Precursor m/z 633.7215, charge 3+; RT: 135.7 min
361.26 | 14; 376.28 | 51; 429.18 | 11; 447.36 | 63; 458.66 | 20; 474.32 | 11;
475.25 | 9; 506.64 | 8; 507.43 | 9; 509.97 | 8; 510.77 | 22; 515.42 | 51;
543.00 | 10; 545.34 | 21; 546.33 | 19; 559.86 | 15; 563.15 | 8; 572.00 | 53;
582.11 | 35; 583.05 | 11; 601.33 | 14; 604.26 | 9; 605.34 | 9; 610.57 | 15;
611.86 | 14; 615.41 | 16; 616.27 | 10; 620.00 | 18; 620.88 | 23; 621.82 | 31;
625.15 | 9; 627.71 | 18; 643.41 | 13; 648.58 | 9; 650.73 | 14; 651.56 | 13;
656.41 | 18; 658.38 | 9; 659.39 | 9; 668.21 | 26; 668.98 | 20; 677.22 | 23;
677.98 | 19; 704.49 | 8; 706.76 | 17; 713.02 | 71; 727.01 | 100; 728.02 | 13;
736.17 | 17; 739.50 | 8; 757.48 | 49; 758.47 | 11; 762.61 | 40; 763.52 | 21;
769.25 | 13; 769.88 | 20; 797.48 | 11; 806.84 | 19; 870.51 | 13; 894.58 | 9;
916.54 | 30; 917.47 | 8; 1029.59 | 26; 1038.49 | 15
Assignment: [+229.1629]-TVLIMELINN[-17.0265]VAK[+229.1629]
Certainty: uncertain
Other candidates: [+229.1629]-TVLIMELIN[-17.0265]NVAK[+229.1629], outside chance
Localization is not certain.
Observed mass: 1898.143 Da
Fragment annotation (first sequence): 727.01: b11^2+ | 447.36: y2 | 572.00: b8^2+ | 376.28: y1 | 515.42: a3 or b7^2+ | 757.48: y5 | 762.61: b12^2+ | 916.54: b6 | 1029.59: b7 | 656.41: b4 | 870.51: y6 | 643.41: y4 | 758.47: y5 isotope | 917.47: b6 isotope

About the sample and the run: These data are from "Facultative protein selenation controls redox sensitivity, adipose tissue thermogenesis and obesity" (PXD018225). Material from Mus musculus was analysed. Protease for the digest: trypsin. Which instrument and fragmentation? LTQ Orbitrap Velos and CID. MS2 resolution: low (0.5 m/z tolerance).